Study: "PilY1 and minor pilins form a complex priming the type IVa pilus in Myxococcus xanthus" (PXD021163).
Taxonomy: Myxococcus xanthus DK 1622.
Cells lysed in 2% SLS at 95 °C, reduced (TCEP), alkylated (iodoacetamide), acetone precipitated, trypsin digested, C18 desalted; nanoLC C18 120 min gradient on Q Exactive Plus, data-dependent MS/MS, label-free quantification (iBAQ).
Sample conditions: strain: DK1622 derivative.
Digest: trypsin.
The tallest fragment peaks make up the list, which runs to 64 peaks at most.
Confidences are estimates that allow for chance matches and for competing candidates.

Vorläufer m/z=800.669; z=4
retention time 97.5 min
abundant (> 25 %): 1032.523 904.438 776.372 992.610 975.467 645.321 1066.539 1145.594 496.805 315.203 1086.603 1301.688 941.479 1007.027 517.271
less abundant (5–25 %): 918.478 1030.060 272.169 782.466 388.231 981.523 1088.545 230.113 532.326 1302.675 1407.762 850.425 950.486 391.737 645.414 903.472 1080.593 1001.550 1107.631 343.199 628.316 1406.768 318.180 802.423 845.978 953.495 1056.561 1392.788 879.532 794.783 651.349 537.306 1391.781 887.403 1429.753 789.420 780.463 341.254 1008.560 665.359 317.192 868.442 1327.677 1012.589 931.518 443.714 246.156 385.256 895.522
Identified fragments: 246.156 = y(2), 317.192 = y(3), 388.231 = y(4), 517.271 = y(5), 776.372 = y(7), 904.438 = y(8), 975.467 = y(9), 1088.545 = y(10), 918.478 = b(7), 1032.523 = b(8), 1327.677 = b(11), 850.425 = b(14)++, 950.486 = b(16)++, 1007.027 = b(17)++, 1056.561 = b(18)++, 887.403 = y(8)-NH3, 443.714 = y(8)-H2O++, 941.479 = b(16)-H2O++
ID: VIFSRWENPPTKEDVTLVLAQMQEAAAR [confident, 99%]
Modified residues: none | Monoisotopic mass: 3198.6496 Da | Source protein: DofB protein (dofB, Q1D4M7) | Order taken from the database: V1-E7, P9-T11, K12-D14, V15-T16, M22-Q23, A27-R28